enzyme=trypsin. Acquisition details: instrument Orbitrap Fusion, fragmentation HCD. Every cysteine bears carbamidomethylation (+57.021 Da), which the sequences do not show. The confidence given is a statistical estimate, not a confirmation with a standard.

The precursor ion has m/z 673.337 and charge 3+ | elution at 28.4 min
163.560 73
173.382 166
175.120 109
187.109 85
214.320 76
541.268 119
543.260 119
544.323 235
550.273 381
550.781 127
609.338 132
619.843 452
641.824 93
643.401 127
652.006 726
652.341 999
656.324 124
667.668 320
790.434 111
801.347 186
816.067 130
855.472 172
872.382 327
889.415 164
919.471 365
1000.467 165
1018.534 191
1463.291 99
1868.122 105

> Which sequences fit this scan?
1. VRDGDEEAKVEM[Oxidation]VAANLR	firm, 99%

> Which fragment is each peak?
y1 (175.120), y5 (544.323), y6 (643.401), y7 (790.434), y8 (919.471), y9 (1018.534), y11^2+ (609.338), b5 (543.260), b7 (801.347), b8 (872.382), b9 (1000.467), b10^2+ (550.273), y8-64 (855.472), b10-18^2+ (541.268), prec-64^3+ (652.006), prec-17^3+ (667.668), prec-64^3+ iso1 (652.341)

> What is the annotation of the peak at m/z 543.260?
The identity of the m/z 543.260 peak is b5: the first 5 residues (VRDGD), charge 1+.